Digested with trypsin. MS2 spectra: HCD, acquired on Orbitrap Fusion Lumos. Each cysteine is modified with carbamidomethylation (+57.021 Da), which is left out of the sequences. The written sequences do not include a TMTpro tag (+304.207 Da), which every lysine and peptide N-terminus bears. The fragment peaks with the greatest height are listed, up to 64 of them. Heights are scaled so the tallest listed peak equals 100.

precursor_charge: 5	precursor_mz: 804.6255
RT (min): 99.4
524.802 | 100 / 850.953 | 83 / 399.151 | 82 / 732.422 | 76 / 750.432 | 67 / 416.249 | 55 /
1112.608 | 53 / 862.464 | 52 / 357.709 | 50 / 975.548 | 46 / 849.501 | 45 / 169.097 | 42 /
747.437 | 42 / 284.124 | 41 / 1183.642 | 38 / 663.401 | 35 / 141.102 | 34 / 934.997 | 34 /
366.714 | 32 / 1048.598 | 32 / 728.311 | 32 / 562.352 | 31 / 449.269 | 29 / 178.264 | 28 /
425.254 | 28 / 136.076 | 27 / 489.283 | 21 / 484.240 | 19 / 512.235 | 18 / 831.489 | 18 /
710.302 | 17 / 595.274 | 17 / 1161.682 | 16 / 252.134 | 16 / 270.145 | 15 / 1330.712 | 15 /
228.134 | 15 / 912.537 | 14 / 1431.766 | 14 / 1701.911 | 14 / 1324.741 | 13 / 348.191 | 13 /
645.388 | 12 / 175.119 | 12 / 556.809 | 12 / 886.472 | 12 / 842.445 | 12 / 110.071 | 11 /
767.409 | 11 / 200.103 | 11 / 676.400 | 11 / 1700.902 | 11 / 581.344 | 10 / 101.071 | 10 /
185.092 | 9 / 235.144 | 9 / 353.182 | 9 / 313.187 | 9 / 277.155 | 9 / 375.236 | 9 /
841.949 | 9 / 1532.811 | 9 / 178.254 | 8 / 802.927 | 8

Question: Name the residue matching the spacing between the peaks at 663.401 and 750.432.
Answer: gap=87.031; residue=serine (S); residue mass=87.032

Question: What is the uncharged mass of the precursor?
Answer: Mass (neutral) 4018.091 Da, computed as (m/z − 1.00728) × 5.

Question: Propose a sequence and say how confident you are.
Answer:
1. GSITSVQAIYVPADDLTDPAPATTFAHLDATTVLSR - 0.99

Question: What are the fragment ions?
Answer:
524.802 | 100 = unassigned / 850.953 | 83 = y16^2 / 399.151 | 82 = PADD internal / 732.422 | 76 = b5-H2O / 750.432 | 67 = b5 / 416.249 | 55 = unassigned /
1112.608 | 53 = y10 / 862.464 | 52 = y8 / 357.709 | 50 = unassigned / 975.548 | 46 = y9 / 849.501 | 45 = b6 / 169.097 | 42 = PA internal /
747.437 | 42 = y7 / 284.124 | 41 = PAD internal / 1183.642 | 38 = y11 / 663.401 | 35 = b4 / 141.102 | 34 = PA-CO internal / 934.997 | 34 = y18^2 /
366.714 | 32 = unassigned / 1048.598 | 32 = b8 / 728.311 | 32 = unassigned / 562.352 | 31 = b3 / 449.269 | 29 = b2 / 178.264 | 28 = unassigned /
425.254 | 28 = unassigned / 136.076 | 27 = imm(Y) / 489.283 | 21 = unassigned / 484.240 | 19 = unassigned / 512.235 | 18 = PADDL internal / 831.489 | 18 = b6-H2O /
710.302 | 17 = unassigned / 595.274 | 17 = unassigned / 1161.682 | 16 = b9 / 252.134 | 16 = PAT-H2O internal / 270.145 | 15 = PAT internal / 1330.712 | 15 = y12 /
228.134 | 15 = VQ internal / 912.537 | 14 = unassigned / 1431.766 | 14 = y13 / 1701.911 | 14 = y16 13C / 1324.741 | 13 = b10 / 348.191 | 13 = AIY internal /
645.388 | 12 = b4-H2O / 175.119 | 12 = y1 / 556.809 | 12 = y10^2 / 886.472 | 12 = y17^2 / 842.445 | 12 = y16-NH3^2 / 110.071 | 11 = imm(H) /
767.409 | 11 = unassigned / 200.103 | 11 = QA internal / 676.400 | 11 = y6 / 1700.902 | 11 = y16 / 581.344 | 10 = unassigned / 101.071 | 10 = imm(Q) /
185.092 | 9 = unassigned / 235.144 | 9 = unassigned / 353.182 | 9 = unassigned / 313.187 | 9 = QAI internal / 277.155 | 9 = IY internal / 375.236 | 9 = y3 /
841.949 | 9 = y16-H2O^2 / 1532.811 | 9 = y14 / 178.254 | 8 = unassigned / 802.927 | 8 = unassigned

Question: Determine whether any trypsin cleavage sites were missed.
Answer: Zero missed sites.

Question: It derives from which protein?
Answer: ATP synthase F(1) complex catalytic subunit beta, mitochondrial (Atp5f1b, P56480), residues 352 to 387.